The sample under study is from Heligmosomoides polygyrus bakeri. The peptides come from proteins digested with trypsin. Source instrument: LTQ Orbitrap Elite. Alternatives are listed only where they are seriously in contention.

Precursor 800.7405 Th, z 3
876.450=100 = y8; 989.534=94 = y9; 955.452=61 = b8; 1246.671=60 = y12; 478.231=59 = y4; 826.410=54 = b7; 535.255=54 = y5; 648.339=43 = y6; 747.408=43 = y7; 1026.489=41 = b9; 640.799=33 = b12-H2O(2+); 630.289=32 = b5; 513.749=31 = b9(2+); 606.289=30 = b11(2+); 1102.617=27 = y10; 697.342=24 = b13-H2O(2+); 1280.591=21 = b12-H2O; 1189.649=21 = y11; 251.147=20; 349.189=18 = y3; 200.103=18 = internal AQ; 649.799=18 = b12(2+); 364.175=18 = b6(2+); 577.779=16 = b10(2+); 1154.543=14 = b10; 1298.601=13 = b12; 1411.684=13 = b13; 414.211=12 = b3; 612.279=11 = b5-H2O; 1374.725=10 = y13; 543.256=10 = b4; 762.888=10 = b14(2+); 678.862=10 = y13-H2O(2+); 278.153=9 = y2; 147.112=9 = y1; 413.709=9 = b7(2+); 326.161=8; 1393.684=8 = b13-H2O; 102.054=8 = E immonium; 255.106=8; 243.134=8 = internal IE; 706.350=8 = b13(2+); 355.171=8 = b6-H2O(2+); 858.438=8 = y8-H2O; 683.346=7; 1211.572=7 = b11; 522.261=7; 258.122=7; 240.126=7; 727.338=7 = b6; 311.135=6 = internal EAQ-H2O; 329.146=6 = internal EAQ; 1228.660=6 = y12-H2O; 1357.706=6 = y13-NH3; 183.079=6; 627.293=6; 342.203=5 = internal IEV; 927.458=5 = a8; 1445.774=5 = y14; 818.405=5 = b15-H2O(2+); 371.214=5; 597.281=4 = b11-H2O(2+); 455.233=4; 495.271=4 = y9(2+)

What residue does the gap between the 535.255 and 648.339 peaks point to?
A residue mass of 113.084, that of leucine or isoleucine (L/I), matches the observed gap of 113.084.

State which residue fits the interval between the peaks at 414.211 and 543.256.
It works out to 129.045, which fits glutamate (E) (residue mass 129.043).

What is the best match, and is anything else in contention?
{"LHYESPVEAQGSLIEVIGEAMK": "99%"}